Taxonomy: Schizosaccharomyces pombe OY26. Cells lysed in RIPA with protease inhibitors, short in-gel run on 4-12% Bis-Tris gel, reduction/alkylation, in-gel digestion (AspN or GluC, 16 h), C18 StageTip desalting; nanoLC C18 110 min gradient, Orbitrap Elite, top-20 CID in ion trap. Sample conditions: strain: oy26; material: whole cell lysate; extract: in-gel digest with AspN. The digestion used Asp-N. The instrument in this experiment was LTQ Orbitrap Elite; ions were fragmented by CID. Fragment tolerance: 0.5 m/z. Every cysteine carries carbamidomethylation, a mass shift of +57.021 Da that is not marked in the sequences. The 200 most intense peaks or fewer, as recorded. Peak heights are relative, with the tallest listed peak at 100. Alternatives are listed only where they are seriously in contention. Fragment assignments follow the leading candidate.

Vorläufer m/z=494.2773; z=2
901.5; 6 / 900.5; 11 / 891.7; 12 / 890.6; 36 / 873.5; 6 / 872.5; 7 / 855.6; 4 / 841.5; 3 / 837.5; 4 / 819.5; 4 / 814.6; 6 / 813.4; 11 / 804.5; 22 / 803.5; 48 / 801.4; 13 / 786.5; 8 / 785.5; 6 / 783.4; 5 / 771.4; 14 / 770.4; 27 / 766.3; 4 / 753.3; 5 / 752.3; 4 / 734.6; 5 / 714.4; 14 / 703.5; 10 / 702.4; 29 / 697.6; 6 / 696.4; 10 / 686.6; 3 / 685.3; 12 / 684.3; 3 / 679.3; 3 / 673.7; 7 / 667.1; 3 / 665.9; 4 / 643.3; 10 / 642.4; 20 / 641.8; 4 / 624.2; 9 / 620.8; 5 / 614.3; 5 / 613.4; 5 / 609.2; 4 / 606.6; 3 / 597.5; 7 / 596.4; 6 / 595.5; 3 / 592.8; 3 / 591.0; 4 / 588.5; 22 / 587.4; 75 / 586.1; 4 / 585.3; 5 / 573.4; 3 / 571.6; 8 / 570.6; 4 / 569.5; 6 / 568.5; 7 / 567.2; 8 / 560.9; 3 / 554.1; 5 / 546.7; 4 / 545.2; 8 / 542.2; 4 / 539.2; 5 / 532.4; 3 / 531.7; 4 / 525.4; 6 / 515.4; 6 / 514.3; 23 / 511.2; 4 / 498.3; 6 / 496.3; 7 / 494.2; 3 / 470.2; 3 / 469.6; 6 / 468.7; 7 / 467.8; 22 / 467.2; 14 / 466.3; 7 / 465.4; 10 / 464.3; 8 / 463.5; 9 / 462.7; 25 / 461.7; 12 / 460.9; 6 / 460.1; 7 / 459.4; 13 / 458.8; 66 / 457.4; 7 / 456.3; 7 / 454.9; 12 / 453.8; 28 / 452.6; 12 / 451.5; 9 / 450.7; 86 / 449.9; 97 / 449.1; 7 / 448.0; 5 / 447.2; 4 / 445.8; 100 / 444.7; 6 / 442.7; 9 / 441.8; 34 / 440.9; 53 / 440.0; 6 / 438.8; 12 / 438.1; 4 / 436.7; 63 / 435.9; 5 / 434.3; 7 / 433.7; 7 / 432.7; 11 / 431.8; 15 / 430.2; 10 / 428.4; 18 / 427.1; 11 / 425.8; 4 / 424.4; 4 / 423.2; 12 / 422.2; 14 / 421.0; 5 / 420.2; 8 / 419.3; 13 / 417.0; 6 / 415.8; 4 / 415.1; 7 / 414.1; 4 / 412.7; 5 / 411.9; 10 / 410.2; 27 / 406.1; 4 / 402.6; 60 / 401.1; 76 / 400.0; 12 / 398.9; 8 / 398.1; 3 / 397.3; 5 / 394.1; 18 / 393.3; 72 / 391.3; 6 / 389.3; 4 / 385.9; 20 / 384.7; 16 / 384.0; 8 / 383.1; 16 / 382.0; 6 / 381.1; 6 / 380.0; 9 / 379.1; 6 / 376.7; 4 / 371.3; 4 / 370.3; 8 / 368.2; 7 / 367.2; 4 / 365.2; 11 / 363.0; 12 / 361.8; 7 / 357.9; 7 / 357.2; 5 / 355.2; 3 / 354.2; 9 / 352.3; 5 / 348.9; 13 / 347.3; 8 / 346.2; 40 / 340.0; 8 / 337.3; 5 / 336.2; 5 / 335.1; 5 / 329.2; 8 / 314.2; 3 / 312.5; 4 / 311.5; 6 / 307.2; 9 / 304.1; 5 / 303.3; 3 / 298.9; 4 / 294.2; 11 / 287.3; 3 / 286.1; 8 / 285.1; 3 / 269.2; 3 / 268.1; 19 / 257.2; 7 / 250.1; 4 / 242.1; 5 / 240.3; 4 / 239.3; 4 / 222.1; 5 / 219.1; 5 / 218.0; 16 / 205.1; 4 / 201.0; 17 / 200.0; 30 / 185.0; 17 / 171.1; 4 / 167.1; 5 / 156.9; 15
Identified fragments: 218.0 = y2 +QA, 346.2 = y3 +K, 587.4 = y5 +LK, 294.2 = y5 2+, 702.4 = y6 +D, 803.5 = y7 +T, 890.6 = y8 +S, 445.8 = y8 2+, 185.0 = b2 +PS, 286.1 = b3 +T, 401.1 = b4 +D, 514.3 = b5 +L, 642.4 = b6 +K, 770.4 = b7 +K, 449.9 = b8 2+ +Q, 200.0 = y2-H2O, 785.5 = y7-H2O, 872.5 = y8-H2O, 167.1 = b2-H2O, 268.1 = b3-H2O, 515.4 = b5 M+1, 588.5 = y5 M+1, 643.3 = b6 M+1, 703.5 = y6 M+1, 771.4 = b7 M+1, 804.5 = y7 M+1, 891.7 = y8 M+1
Putative peptide: PSTDLKKQA - very strong, 99%
Modifications: none; Calculated mass: 986.5397 Da; Share of listed intensity explained: 32%; Protein: Polyadenylate-binding protein, cytoplasmic and nuclear (pab1, P31209); Location: 2-10; Order not shown by the fragments: none